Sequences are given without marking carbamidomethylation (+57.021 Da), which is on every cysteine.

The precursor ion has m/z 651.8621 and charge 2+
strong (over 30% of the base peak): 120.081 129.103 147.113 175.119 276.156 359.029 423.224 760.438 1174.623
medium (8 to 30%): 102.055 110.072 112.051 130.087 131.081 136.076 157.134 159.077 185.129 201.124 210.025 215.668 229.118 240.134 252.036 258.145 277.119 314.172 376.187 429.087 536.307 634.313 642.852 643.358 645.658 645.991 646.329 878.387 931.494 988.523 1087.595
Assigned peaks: y1+ +R at 175.12 | y6+ at 760.44 | y8+ +GN at 931.49 | y9+ +G at 988.52 | y10+ +V at 1087.60 | y11+ +S at 1174.62 | precursor-H2O++ at 642.85 | internal-VFE at 376.19 | Imm-E at 102.06 | Imm-F at 120.08 | precursor-H2O++ isotope at 643.36
Possible sequences:
1. KSVGGNPIVFER, 0.99
Molecular formula: C58H95N17O17 | Calculated monoisotopic mass: 1301.7092 Da | Intensity explained: 31% | Cleavages seen: 6 of 11 | Organism: Ectocarpus siliculosus | Measured neutral mass: 1301.710 Da | Peptide ends: one end was not made by the enzyme | Residues whose order the peaks leave open: G5-N6, P7-E11

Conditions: The material is from Ectocarpus siliculosus. Sample details: strain: Ec32; material: histones from isolated nuclei; extract: acid-extracted histones, SDS-PAGE gel band, protease digest. The proteins underwent trypsin digestion. Fragment spectra were generated by HCD and measured on Q Exactive HF-X.